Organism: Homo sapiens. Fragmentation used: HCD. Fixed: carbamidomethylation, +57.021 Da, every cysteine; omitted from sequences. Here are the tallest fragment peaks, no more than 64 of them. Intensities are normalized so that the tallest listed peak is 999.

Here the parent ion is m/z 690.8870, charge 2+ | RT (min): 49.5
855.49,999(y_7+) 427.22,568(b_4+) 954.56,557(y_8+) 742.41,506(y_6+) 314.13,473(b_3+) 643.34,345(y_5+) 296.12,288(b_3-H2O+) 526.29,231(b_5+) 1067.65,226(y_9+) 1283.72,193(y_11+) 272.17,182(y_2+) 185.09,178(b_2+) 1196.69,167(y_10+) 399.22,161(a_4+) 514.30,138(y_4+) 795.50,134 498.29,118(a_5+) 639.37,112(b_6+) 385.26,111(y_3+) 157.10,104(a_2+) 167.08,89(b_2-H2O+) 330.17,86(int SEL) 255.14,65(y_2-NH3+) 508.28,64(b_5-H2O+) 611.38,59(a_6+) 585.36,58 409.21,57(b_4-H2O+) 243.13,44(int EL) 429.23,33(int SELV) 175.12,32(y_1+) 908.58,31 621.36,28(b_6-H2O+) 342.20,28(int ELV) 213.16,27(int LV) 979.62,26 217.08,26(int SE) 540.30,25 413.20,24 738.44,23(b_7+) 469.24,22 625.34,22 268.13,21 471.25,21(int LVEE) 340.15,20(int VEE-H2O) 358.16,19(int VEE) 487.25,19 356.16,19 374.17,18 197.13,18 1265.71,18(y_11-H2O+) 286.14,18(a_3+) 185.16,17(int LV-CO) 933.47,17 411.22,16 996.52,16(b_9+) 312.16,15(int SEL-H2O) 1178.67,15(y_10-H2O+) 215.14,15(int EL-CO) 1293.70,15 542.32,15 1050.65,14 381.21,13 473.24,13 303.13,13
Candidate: PSELVLVEEIPR
Chance of being right: 90%
Not ruled out: none found
Modified residues: none
Formula: C62H105N15O20
Explained intensity: 92%
Backbone bonds with an ion: 11 of 11
Organism: Homo sapiens
Measured neutral mass: 1379.759 Da
Order not shown by the fragments: none
Likely co-fragmented peptide: VSGSAALPLPVLEK/2 at m/z 690.91, with b_6+ 473.24, y_5+ 585.36, y_7+ 795.50, y_8+ 908.58, y_9+ 979.62, y_10+ 1050.65